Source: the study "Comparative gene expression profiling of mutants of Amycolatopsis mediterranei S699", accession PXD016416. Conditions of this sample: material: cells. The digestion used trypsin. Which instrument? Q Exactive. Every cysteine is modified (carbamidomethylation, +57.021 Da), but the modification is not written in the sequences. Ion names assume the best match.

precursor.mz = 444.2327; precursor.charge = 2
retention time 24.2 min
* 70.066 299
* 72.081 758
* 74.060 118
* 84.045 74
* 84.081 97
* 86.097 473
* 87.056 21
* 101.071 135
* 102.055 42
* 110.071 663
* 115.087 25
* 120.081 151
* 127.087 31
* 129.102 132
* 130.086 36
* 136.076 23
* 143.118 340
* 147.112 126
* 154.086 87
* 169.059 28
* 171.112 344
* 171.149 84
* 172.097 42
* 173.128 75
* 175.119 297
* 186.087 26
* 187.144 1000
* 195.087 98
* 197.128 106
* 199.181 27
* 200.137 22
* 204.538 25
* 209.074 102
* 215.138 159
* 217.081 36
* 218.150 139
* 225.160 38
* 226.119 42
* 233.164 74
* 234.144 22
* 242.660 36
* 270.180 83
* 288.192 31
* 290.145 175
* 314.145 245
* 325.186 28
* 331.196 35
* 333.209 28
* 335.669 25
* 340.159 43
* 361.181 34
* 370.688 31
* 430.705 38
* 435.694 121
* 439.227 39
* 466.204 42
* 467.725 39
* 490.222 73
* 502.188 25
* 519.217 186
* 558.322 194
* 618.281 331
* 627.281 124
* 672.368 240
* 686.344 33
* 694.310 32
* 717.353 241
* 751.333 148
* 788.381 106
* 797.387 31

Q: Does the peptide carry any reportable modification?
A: No, nothing to report.

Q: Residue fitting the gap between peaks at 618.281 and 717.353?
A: The difference is 99.072, which corresponds to valine (V), residue mass 99.068.

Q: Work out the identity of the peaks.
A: 175.119 [y1 +R] | 290.145 [y2 +D] | 519.217 [y4 +ND] | 618.281 [y5 +V] | 717.353 [y6 +V] | 788.381 [y7 +A] | 171.112 [b2 +VA] | 270.180 [b3 +V] | 502.188 [y4-NH3] | 143.118 [a2] | 72.081 [Imm-V] | 87.056 [Imm-N]

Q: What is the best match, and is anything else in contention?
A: VAVVNDDR
Match probability: 99%
Could also be: none

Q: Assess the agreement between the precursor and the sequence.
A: Taking 444.2327 as the calculated m/z, the error equals 0.0 ppm.

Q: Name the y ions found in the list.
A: y1, y2, y4, y5, y6 and y7.

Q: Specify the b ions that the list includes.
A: b2 and b3.